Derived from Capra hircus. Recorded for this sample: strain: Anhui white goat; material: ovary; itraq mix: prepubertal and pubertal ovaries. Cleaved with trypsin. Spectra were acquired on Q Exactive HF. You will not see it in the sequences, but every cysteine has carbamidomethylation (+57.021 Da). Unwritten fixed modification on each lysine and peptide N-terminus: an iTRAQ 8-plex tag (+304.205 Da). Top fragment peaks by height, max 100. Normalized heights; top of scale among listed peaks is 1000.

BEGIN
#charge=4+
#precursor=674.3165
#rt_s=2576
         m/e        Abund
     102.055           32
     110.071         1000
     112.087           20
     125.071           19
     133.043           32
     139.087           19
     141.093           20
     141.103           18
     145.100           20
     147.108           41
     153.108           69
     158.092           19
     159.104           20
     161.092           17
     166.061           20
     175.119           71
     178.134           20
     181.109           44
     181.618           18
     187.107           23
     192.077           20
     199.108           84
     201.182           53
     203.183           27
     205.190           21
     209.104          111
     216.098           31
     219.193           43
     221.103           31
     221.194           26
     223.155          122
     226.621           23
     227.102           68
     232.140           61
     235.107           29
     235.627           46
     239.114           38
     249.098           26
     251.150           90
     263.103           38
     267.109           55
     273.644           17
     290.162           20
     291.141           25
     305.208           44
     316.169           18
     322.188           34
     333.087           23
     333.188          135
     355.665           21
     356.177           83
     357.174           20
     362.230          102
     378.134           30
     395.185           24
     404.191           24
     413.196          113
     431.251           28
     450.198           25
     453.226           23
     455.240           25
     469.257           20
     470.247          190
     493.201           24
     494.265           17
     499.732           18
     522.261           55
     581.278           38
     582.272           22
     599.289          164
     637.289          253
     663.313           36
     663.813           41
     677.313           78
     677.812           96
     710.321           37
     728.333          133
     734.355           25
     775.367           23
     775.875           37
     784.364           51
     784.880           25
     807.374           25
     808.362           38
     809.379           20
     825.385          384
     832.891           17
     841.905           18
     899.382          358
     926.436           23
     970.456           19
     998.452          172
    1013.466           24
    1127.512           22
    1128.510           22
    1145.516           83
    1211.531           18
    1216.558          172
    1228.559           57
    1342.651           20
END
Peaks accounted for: y1+ +R (175.119) | y2+ +G (232.140) | y3+ +T (333.188) | y4+ +H (470.247) | y4++ (235.627) | y5+ +E (599.289) | y6+ +E (728.333) | y7+ +P (825.385) | y7++ (413.196) | y8+ +T (926.436) | y9+ +S (1013.466) | y10+ +N (1127.512) | y11+ +T (1228.559) | y14++ +AHI (775.367) | b1+ +G (362.230) | b2+ +C (522.261) | b3+ +D (637.289) | b4+ +F (784.364) | b5+ +D (899.382) | b6+ +V (998.452) | b7+ +F (1145.516) | b8+ +A (1216.558) | b9++ +H (677.313) | y1-NH3+ (158.092) | y4-NH3+ (453.226) | y4-H2O++ (226.621) | y5-H2O+ (581.278) | y5-H2O++ (291.141) | y6-H2O+ (710.321) | y6-H2O++ (355.665) | y7-H2O+ (807.374) | y7-NH3+ (808.362) | y7-H2O++ (404.191) | y11-NH3+ (1211.531) | b12-NH3++ (832.891) | a2+ (494.265) | a6+ (970.456) | internal-AH-CO (181.109) | internal-TP (199.108) | internal-AH (209.104) | internal-TN (216.098) | internal-HT-H2O (221.103) | internal-HI-CO (223.155) | internal-PE (227.102) | internal-DF-CO (235.107) | internal-HT (239.114) | internal-EH-H2O (249.098) | internal-HI (251.150) | internal-DF (263.103) | internal-EH (267.109) | internal-AHI (322.188) | internal-VFAH (455.240) | internal-FAHI (469.257) | internal-PEEH (493.201) | E immonium (102.055) | H immonium (110.071) | R-NH3 immonium (112.087) | C(cam) immonium (133.043) | b9++ 13C (677.812) | y14++ 13C (775.875) | y10+ 13C (1128.510)
Best match: GCDFDVFAHITNSTPEEHTGR
Conf.: 99%
PTMs: only the fixed ones; Molecular formula: C108[13C]7H172N33[15N]O39S; Calculated mass: 2693.2447 Da; Error: -2.9 ppm; Intensity explained: 83%; Cleavages seen: 20 of 20; Measured neutral mass: 2693.237 Da; Order not fixed by the main ion series: none